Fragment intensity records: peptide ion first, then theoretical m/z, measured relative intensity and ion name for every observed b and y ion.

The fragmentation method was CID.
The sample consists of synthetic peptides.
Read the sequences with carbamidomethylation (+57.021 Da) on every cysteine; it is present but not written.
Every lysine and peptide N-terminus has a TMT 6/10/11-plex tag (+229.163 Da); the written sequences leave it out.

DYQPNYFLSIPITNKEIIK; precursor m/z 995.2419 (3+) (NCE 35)
<peaks>
345.197 / 9 b1
376.276 / 14 y1
489.360 / 9 y2
508.260 / 11 b2
544.876 / 2 y5++
601.897 / 5 y6++
602.444 / 6 y3
636.319 / 47 b3
652.421 / 11 y7++
708.963 / 2 y8++
731.486 / 8 y4
757.490 / 100 y9++
814.032 / 10 y10++
847.415 / 17 b5
857.548 / 16 y11++
914.090 / 11 y12++
1010.478 / 22 b6
1069.156 / 6 y14++
1088.744 / 6 y5
1126.177 / 4 y15++
1127.120 / 8 b15++
1157.547 / 15 b7
1174.703 / 60 y16++
1191.641 / 12 b16++
1202.787 / 5 y6
1238.733 / 6 y17++
1248.183 / 8 b17++
1270.631 / 9 b8
1303.835 / 13 y7
1304.725 / 26 b18++
1320.264 / 9 y18++
1357.663 / 12 b9
1416.919 / 3 y8
1470.747 / 9 b10
1513.972 / 65 y9
1627.056 / 2 y10
1680.883 / 2 b12
1714.088 / 3 y11
1827.172 / 2 y12
</peaks>

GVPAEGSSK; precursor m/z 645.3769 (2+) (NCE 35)
<peaks>
287.192 / 29 b1
304.184 / 1 y4++
376.276 / 10 y1
386.260 / 53 b2
452.750 / 2 y7++
463.308 / 7 y2
483.313 / 4 b3
502.285 / 4 y8++
550.340 / 6 y3
554.350 / 5 b4
607.361 / 22 y4
683.393 / 12 b5
736.404 / 8 y5
740.414 / 1 b6
807.441 / 5 y6
827.446 / 4 b7
904.494 / 100 y7
914.478 / 3 b8
1003.562 / 4 y8
</peaks>

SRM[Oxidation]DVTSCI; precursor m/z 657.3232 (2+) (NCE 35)
<peaks>
292.133 / 33 y2
368.186 / 100 b4++
480.212 / 33 y4
579.281 / 67 y5
591.776 / 67 b8++
735.366 / 100 b4
</peaks>

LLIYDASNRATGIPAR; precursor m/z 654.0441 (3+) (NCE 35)
<peaks>
343.254 / 10 b1
456.338 / 6 b2
478.275 / 2 y9++
513.314 / 5 y5
521.791 / 1 y10++
557.310 / 100 y11++
569.422 / 7 b3
614.362 / 7 y6
638.367 / 14 b9++
673.885 / 2 b10++
685.399 / 8 y7
696.355 / 5 y13++
724.409 / 2 b11++
732.486 / 4 b4
752.920 / 9 b12++
809.462 / 39 b13++
847.513 / 47 b5
857.988 / 3 b14++
893.507 / 20 b15++
918.550 / 3 b6
955.543 / 1 y9
1005.582 / 1 b7
</peaks>

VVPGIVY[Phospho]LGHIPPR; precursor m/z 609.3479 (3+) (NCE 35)
<peaks>
175.119 / 2 y1
272.172 / 4 y2
310.187 / 6 y5++
329.239 / 6 b1
338.698 / 5 y6++
369.224 / 79 y3
395.240 / 7 y7++
428.307 / 15 b2
482.309 / 18 y4
516.755 / 6 y8++
525.360 / 3 b3
566.289 / 15 y9++
582.381 / 31 b4
619.367 / 8 y5
651.342 / 2 y11++
672.868 / 100 b10++
676.389 / 30 y6
695.465 / 28 b5
699.868 / 7 y12++
729.410 / 93 b11++
749.403 / 3 y13++
777.936 / 5 b12++
789.473 / 11 y7
794.534 / 13 b6
826.462 / 2 b13++
1032.503 / 8 y8
1037.563 / 8 b7
1131.571 / 2 y9
1150.647 / 4 b8
1207.669 / 7 b9
</peaks>

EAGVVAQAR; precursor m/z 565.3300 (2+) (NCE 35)
<peaks>
175.119 / 20 y1
246.156 / 7 y2
322.198 / 1 y6++
359.213 / 54 b1
374.215 / 5 y3
386.227 / 3 y8++
430.250 / 27 b2
445.252 / 12 y4
487.271 / 34 b3
544.320 / 43 y5
586.340 / 71 b4
643.389 / 10 y6
685.408 / 100 b5
700.410 / 51 y7
756.445 / 53 b6
771.447 / 95 y8
884.504 / 42 b7
955.541 / 37 b8
</peaks>

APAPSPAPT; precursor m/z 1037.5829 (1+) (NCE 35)
<peaks>
301.207 / 5 b1
385.208 / 11 y4
398.260 / 5 b2
469.297 / 42 b3
472.240 / 2 y5
566.350 / 2 b4
569.293 / 48 y6
640.330 / 5 y7
653.382 / 50 b5
737.383 / 100 y8
750.435 / 1 b6
821.472 / 78 b7
918.525 / 4 b8
</peaks>

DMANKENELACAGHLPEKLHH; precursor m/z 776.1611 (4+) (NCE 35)
<peaks>
293.136 / 1 y2
345.197 / 5 b1
476.238 / 1 b2
495.290 / 23 y6++
509.791 / 3 b5++
547.275 / 2 b3
551.832 / 10 y7++
574.313 / 9 b6++
620.362 / 4 y8++
631.334 / 7 b7++
648.872 / 2 y9++
652.342 / 8 y15+++
661.318 / 4 b4
667.329 / 100 b14+++
684.391 / 2 y10++
695.855 / 47 b8++
705.024 / 23 b15+++
737.375 / 86 b16+++
752.398 / 16 b9++
763.478 / 3 y4
764.406 / 3 y11++
780.389 / 2 b17+++
787.916 / 23 b10++
799.925 / 3 y12++
814.442 / 2 y17+++
852.457 / 12 y18+++
856.467 / 5 y13++
867.931 / 18 b11++
876.136 / 2 y19+++
892.520 / 3 y5
899.475 / 11 b18+++
903.450 / 23 b12++
919.816 / 8 y20+++
920.988 / 4 y14++
931.961 / 89 b13++
937.170 / 22 b19+++
978.010 / 11 y15++
982.856 / 44 b20+++
989.573 / 80 y6
1000.490 / 37 b14++
1042.531 / 4 y16++
1057.032 / 27 b15++
1102.657 / 7 y7
1170.080 / 3 b17++
</peaks>

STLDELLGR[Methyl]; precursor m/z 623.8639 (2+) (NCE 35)
<peaks>
189.135 / 7 y1
246.156 / 3 y2
301.187 / 3 y5++
317.202 / 10 b1
359.240 / 3 y3
418.250 / 8 b2
472.324 / 30 y4
531.334 / 12 b3
601.367 / 88 y5
646.361 / 100 b4
716.394 / 8 y6
775.404 / 32 b5
829.478 / 5 y7
888.488 / 17 b6
930.525 / 6 y8
1001.572 / 9 b7
1058.593 / 8 b8
</peaks>

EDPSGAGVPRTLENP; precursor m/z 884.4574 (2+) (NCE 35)
<peaks>
359.156 / 7 y3
474.240 / 82 b2
571.292 / 11 b3
598.317 / 7 b10++
647.841 / 46 y13++
648.841 / 4 b11++
658.325 / 7 b4
729.389 / 7 y6
769.904 / 36 b13++
786.383 / 11 b6
826.442 / 57 y7
843.405 / 18 b7
942.473 / 14 b8
982.532 / 4 y9
1110.590 / 4 y11
1197.622 / 7 y12
1294.675 / 100 y13
1296.675 / 4 b11
</peaks>

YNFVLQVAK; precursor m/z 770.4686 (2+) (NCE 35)
<peaks>
376.276 / 53 y1
393.234 / 24 b1
394.266 / 3 y5++
447.313 / 71 y2
507.276 / 35 b2
546.381 / 51 y3
654.345 / 66 b3
674.440 / 54 y4
753.413 / 100 b4
787.524 / 83 y5
866.497 / 58 b5
886.592 / 48 y6
994.556 / 66 b6
1033.661 / 26 y7
1093.624 / 51 b7
1147.704 / 42 y8
1164.661 / 31 b8
</peaks>

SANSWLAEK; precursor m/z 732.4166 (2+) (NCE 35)
<peaks>
317.202 / 20 b1
376.276 / 91 y1
388.239 / 27 b2
502.282 / 39 b3
505.318 / 70 y2
576.355 / 100 y3
589.314 / 41 b4
689.440 / 98 y4
775.394 / 69 b5
875.519 / 58 y5
888.478 / 85 b6
959.515 / 59 b7
962.551 / 40 y6
1076.594 / 43 y7
1088.557 / 92 b8
1147.631 / 41 y8
</peaks>